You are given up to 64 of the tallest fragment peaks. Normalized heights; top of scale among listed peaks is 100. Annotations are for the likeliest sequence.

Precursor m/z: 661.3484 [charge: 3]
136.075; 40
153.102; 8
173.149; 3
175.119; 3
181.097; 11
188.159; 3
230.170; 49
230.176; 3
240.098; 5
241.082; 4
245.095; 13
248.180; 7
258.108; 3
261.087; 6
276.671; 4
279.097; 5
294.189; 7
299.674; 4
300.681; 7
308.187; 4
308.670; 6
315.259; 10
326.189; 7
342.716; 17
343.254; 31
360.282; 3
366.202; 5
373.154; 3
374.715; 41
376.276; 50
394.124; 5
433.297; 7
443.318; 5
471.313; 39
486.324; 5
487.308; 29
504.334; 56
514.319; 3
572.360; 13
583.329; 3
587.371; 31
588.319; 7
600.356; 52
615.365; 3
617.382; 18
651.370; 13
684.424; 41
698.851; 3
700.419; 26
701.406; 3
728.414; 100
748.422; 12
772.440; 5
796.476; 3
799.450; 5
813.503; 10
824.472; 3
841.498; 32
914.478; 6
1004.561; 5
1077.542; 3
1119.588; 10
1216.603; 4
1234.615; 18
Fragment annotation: [(136.075, "imm Y"), (230.170, "cleaved tag"), (240.098, "int(QE-18)"), (245.095, "int(PM(ox))"), (258.108, "int(QE)"), (279.097, "int(YD)"), (294.189, "y3-64^2+"), (315.259, "a1"), (326.189, "y3^2+"), (342.716, "y4-64^2+"), (343.254, "b1"), (366.202, "y4-17^2+"), (373.154, "int(PM(ox)Q)"), (374.715, "y4^2+"), (376.276, "y1"), (394.124, "int(YDD)"), (443.318, "a2"), (471.313, "b2"), (486.324, "y2-18"), (487.308, "y2-17"), (504.334, "y2"), (572.360, "a3"), (583.329, "b3-17"), (587.371, "y3-64"), (600.356, "b3"), (651.370, "y3"), (684.424, "y4-64"), (700.419, "a4"), (728.414, "b4"), (748.422, "y4"), (799.450, "y5-64"), (813.503, "a5"), (824.472, "b5-17"), (841.498, "b5"), (914.478, "y6-64"), (1004.561, "b6"), (1077.542, "y7-64"), (1119.588, "b7"), (1216.603, "b8-18"), (1234.615, "b8")]
Proposed peptide: (tmt)-LQEQIYDDPM(ox)QK(tmt) (0.99)
Mods: a TMT 6/10/11-plex tag on the N-terminus, oxidation on M10 and a TMT 6/10/11-plex tag on K12
Monoisotopic mass: 1981.0232 Da
Bond coverage: 11 of 11
Protein: Protein piccolo (Pclo, Q9JKS6)
Taxon: Rattus norvegicus
Observed mass: 1981.023 Da

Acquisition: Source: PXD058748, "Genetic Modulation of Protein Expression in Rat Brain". The sample originates from Rattus norvegicus. Sample conditions: material: whole brain. Enzymatic digestion was performed using trypsin. MS instrument: Orbitrap Fusion | fragmentation: HCD.